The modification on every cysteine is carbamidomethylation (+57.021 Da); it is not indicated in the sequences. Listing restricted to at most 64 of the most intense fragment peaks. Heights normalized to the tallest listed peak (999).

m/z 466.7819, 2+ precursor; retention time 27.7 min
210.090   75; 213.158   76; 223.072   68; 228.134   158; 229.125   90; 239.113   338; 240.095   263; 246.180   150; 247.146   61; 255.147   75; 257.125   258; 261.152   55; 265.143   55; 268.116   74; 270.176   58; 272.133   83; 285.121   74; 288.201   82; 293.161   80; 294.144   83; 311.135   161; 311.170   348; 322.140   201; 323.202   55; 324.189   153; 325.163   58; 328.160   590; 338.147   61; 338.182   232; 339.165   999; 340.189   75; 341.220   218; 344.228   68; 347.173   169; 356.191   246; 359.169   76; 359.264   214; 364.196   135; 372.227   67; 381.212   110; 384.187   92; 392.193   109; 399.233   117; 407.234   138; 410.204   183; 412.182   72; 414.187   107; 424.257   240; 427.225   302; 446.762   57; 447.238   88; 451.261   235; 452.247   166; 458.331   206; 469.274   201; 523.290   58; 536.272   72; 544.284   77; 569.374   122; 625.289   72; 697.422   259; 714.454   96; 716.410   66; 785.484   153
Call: FAQQVLVK 0.90
Mods: none
Matched intensity: 14%
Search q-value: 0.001
Precursor neutral mass: 931.549 Da
Termini: one end was not made by the enzyme
Order taken from the database: V7-K8
Ions assigned:
- y2, 246.18
- b3, 347.17
- y3, 359.26
- y4, 458.33
- y5-NH3, 569.37
- y6-NH3, 697.42
- y6, 714.45
- y7, 785.48

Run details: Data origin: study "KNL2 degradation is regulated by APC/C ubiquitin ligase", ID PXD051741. Source species: Arabidopsis thaliana. Conditions of this sample: extract: IgG bead affinity purification, in-gel tryptic digest. Protein cleavage by trypsin. MS used: maXis.